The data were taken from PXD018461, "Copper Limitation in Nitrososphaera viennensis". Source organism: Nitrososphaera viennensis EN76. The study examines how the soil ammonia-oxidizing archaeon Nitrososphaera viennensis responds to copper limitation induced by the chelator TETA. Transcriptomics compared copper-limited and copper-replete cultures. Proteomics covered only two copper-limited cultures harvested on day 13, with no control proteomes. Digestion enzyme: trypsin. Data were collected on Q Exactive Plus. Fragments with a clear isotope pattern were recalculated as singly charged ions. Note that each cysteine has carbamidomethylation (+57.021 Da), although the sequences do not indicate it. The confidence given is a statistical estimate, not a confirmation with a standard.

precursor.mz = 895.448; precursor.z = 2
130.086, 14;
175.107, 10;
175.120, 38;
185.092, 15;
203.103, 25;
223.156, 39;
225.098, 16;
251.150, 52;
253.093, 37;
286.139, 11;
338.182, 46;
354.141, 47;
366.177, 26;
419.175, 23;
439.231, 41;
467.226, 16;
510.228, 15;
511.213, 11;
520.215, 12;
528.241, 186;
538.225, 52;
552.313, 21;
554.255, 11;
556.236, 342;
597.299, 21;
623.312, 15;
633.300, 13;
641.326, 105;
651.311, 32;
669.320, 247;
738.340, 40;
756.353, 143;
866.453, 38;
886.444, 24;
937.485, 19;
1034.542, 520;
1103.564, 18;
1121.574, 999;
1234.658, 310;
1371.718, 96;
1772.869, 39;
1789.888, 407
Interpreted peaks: {"175.107": "a2+", "175.120": "y1+", "185.092": "b2-H2O+", "203.103": "b2+", "223.156": "internal HI-CO", "225.098": "internal DH-CO", "251.150": "internal HI", "253.093": "internal DH", "286.139": "b3-H2O+", "338.182": "y2+", "354.141": "internal TDH", "366.177": "internal DHI", "419.175": "b4+", "439.231": "y3+", "467.226": "internal TDHI", "528.241": "a5+", "538.225": "b5-H2O+", "552.313": "y4+", "556.236": "b5+", "641.326": "a6+", "651.311": "b6-H2O+", "669.320": "b6+", "738.340": "b7-H2O+", "756.353": "b7+", "866.453": "y7+", "886.444": "precursor-H2O++", "937.485": "y8+", "1034.542": "y9+", "1103.564": "y10-H2O+", "1121.574": "y10+", "1234.658": "y11+", "1371.718": "y12+", "1789.888": "precursor+"}
Matches: {"TTTDHISPAGAWLTYR": "high"}
Mods: none
Formula: C80H120N22O25
Theoretical neutral mass: 1788.8795 Da
Matched intensity: 96%
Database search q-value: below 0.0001
Protein's organism: Nitrososphaera viennensis
Observed mass: 1788.881 Da